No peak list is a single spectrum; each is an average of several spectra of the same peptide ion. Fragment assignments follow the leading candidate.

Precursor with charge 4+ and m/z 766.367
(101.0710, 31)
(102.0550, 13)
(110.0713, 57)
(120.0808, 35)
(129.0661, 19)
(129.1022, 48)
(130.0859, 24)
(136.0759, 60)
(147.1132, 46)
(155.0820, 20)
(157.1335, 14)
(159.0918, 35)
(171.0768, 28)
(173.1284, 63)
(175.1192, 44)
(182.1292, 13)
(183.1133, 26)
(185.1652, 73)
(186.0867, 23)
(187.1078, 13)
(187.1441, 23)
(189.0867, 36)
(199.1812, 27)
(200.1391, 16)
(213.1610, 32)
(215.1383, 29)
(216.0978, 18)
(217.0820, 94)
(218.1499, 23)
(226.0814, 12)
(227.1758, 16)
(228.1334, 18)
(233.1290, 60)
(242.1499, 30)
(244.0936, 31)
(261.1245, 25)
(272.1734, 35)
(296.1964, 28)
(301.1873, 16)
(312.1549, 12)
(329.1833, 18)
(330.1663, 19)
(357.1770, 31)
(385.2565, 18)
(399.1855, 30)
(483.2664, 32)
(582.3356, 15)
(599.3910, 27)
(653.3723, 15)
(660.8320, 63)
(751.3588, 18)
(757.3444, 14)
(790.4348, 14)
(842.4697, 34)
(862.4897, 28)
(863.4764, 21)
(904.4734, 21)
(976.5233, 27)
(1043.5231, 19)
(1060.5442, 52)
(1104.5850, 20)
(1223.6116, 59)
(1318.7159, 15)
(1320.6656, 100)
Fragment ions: y1 = 147.1132; y2 = 218.1499; y4 = 483.2664; y5 = 582.3356; y6 = 653.3723; y7 = 790.4348; y8 = 904.4734; b2 = 217.0820; b3 = 330.1663; y1-18 = 129.1022; y1-17 = 130.0859; y2-18 = 200.1391; y3-17 = 329.1833; b3-18 = 312.1549; b4-18 = 399.1855; a2 = 189.0867; Imm-Q = 101.0710; Imm-E = 102.0550; Imm-H = 110.0713; Imm-F = 120.0808
Top candidate: TDLSLLN(deam)ELQQHC(cam)DFPM(ox)VNHAVHQAK (fairly confident)
Chemical formula: C131H204N38O43S2
Share of listed intensity explained: 30%
Cleavages seen: 9 of 25
Protein: Glycogen phosphorylase (glgP, P0AC86)

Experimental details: The material is from Escherichia coli. Method used for fragmentation: HCD.